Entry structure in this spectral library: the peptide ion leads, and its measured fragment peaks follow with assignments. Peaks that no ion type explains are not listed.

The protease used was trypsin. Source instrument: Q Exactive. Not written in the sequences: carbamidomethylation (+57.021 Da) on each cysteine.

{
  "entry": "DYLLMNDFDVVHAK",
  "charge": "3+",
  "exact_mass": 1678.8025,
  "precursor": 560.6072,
  "mz_array": [199.179, 200.138, 209.102, 217.135, 218.149, 227.174, 230.076, 237.133, 245.130, 246.089, 249.158, 251.101, 277.154, 279.096, 336.200, 337.194, 355.206, 361.116, 378.124, 392.180, 451.230, 454.277, 492.166, 553.340, 668.367, 815.438, 930.461, 1027.483, 1044.504, 1158.514, 1175.543],
  "intensity_array": [162, 13, 83, 147, 67, 126, 44, 43, 42, 35, 16, 999, 14, 313, 15, 19, 234, 56, 13, 125, 15, 106, 13, 69, 126, 69, 66, 17, 147, 21, 71],
  "ann": ["internal-LL-CO", "y(2)-H2O", "internal-HA", "internal-LM-CO", "y(2)", "internal-LL", "internal-ND", "internal-VH", "internal-LM", "internal-MN", "internal-YL-CO", "a(2)", "internal-YL", "b(2)", "internal-VVH", "y(3)-H2O", "y(3)", "internal-MND", "internal-DFD", "b(3)", "internal-DVVH", "y(4)", "internal-NDFD", "y(5)", "y(6)", "y(7)", "y(8)", "y(9)-NH3", "y(9)", "y(10)-NH3", "y(10)"]
}
Certainty: 99%

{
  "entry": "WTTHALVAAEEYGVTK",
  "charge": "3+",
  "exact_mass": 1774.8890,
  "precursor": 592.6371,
  "mz_array": [159.090, 248.159, 404.247, 567.311, 597.273, 678.345, 696.352, 710.361, 807.374, 809.421, 825.392, 880.461, 896.435, 967.466],
  "intensity_array": [953, 999, 761, 890, 473, 285, 849, 805, 307, 383, 817, 315, 544, 577],
  "ann": ["imm W", "y(2)", "y(4)", "y(5)", "b(5)", "y(6)-H2O", "y(6)", "b(6)", "y(7)-H2O", "b(7)", "y(7)", "b(8)", "y(8)", "y(9)"]
}
Certainty: 99%

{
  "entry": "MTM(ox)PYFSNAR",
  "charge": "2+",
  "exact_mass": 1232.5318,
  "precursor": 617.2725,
  "mz_array": [175.118, 205.099, 215.084, 233.094, 246.152, 362.117, 447.228, 585.274, 594.294, 757.355, 837.388, 854.411, 1001.451],
  "intensity_array": [198, 34, 41, 37, 25, 85, 113, 44, 169, 158, 36, 999, 32],
  "ann": ["y(1)", "a(2)", "b(2)-H2O", "b(2)", "y(2)", "b(3)-H2O", "y(4)", "precursor-CH4SO++", "y(5)", "y(6)", "y(7)-NH3", "y(7)", "y(8)"]
}
Certainty: 99%

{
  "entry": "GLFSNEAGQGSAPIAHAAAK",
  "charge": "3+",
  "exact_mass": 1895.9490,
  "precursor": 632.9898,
  "mz_array": [171.112, 198.087, 200.138, 201.122, 216.097, 218.148, 289.185, 315.127, 318.179, 331.124, 351.173, 360.222, 387.197, 389.731, 490.275, 497.285, 561.307, 568.316, 681.406, 778.452, 790.398, 849.488, 936.517, 993.543, 1178.620],
  "intensity_array": [341, 70, 78, 59, 70, 209, 150, 67, 72, 179, 74, 213, 63, 222, 163, 242, 74, 395, 65, 999, 61, 216, 179, 535, 215],
  "ann": ["b(2)", "internal-GSA-H2O", "y(2)-H2O", "y(2)-NH3", "internal-GSA", "y(2)", "y(3)", "internal-NEA", "b(3)", "internal-SNE", "internal-AHAA", "y(4)", "b(4)-H2O", "y(8)++", "internal-PIAHA", "y(5)", "y(12)++", "y(6)", "y(7)", "y(8)", "y(17)++", "y(9)", "y(10)", "y(11)", "y(13)"]
}
Certainty: 99%

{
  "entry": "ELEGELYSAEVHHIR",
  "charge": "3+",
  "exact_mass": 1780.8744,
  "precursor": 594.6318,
  "mz_array": [175.118, 215.138, 225.122, 243.132, 288.200, 298.103, 300.153, 316.112, 354.163, 411.184, 425.262, 431.236, 474.752, 556.280, 562.317, 661.389, 761.369, 790.424, 861.462, 948.492, 1111.542],
  "intensity_array": [447, 999, 265, 350, 235, 266, 178, 166, 132, 76, 401, 72, 160, 298, 459, 250, 165, 312, 233, 801, 254],
  "ann": ["y(1)", "a(2)", "b(2)-H2O", "b(2)", "y(2)", "internal-EGE-H2O", "internal-LEG", "internal-EGE", "b(3)-H2O", "b(4)-H2O", "y(3)", "y(7)++", "y(8)++", "y(9)++", "y(4)", "y(5)", "y(13)-H2O++", "y(6)", "y(7)", "y(8)", "y(9)"]
}
Certainty: 99%

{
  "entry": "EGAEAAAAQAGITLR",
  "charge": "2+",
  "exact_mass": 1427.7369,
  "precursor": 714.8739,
  "mz_array": [171.111, 175.118, 187.070, 197.128, 201.086, 215.137, 240.095, 242.149, 258.107, 271.139, 272.122, 329.143, 369.136, 387.145, 389.248, 440.173, 559.351, 630.388, 705.873, 758.446, 829.486, 900.521, 971.557, 1042.595, 1171.631],
  "intensity_array": [160, 479, 206, 137, 425, 215, 248, 86, 483, 78, 229, 162, 296, 121, 198, 371, 279, 236, 79, 456, 823, 999, 755, 454, 81],
  "ann": ["internal-GI", "y(1)", "b(2)", "internal-IT-H2O", "internal-AE", "internal-IT", "b(3)-H2O", "internal-AGI", "b(3)", "internal-AAQ", "internal-AEA", "internal-GAEA", "b(4)-H2O", "b(4)", "y(3)", "b(5)-H2O", "y(5)", "y(6)", "precursor-H2O++", "y(7)", "y(8)", "y(9)", "y(10)", "y(11)", "y(12)"]
}
Certainty: 99%